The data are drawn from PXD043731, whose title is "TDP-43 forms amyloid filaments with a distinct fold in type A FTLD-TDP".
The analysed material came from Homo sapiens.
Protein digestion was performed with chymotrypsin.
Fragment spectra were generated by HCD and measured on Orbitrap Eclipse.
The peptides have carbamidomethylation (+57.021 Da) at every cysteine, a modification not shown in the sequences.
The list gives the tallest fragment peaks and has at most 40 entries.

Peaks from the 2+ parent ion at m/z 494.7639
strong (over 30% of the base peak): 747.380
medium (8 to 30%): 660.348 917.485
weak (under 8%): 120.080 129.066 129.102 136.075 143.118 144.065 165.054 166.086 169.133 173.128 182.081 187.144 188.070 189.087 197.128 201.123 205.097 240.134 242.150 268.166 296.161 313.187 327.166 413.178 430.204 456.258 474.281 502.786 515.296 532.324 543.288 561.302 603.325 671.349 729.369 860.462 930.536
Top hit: AGISGERIW
Estimated probability: 99%
Modified residues: none
Molecular formula: C44H69N13O13
Theoretical neutral mass: 987.5138 Da
Share of listed intensity explained: 64%
Cleavages seen: 8 of 8
Taxon: Homo sapiens
Precursor neutral mass: 987.513 Da
Residues the ladder does not order: none
Matched peaks: {"b2+": 129.066, "internal-IS-CO": 173.128, "internal-IS": 201.123, "y1+": 205.097, "b3+": 242.150, "internal-SGER": 430.204, "internal-GERI": 456.258, "y3+": 474.281, "y4+": 603.325, "y5+": 660.348, "b7+": 671.349, "y6-H2O+": 729.369, "y6+": 747.380, "y7+": 860.462, "y8+": 917.485}